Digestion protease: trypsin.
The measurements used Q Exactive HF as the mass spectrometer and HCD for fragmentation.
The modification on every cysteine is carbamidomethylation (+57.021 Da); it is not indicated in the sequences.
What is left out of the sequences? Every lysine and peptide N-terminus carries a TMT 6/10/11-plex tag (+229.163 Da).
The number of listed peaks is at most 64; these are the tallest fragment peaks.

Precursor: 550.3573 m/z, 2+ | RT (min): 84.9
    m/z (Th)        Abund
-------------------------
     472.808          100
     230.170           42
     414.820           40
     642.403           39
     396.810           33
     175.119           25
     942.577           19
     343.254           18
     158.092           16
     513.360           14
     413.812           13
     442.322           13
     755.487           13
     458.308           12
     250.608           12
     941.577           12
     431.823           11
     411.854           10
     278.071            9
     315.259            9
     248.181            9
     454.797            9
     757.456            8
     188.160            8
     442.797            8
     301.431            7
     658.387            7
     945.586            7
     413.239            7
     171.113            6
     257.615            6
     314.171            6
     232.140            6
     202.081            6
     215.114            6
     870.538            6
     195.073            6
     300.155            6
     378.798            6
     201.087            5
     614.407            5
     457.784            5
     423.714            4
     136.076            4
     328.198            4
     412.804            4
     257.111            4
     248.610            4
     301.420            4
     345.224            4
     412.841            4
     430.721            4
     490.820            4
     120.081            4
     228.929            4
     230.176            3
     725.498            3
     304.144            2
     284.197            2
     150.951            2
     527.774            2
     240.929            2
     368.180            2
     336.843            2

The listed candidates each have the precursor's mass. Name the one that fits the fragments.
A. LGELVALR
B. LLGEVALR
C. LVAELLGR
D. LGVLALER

Best fit: C
In terms of matched b and y ions, the counts are 5 for A, 6 for B, 11 for C and 3 for D.

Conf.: very strong
Fragment assignments: 158.092 -> y1-17; 175.119 -> y1; 215.114 -> y2-17; 230.170 -> cleaved tag; 232.140 -> y2; 284.197 -> internal-LLG; 300.155 -> internal-VAE; 314.171 -> internal-AEL; 315.259 -> a1; 328.198 -> y3-17; 343.254 -> b1; 345.224 -> y3; 413.239 -> internal-VAEL; 442.322 -> b2; 458.308 -> y4; 513.360 -> b3; 614.407 -> a4; 642.403 -> b4; 658.387 -> y6; 755.487 -> b5; 757.456 -> y7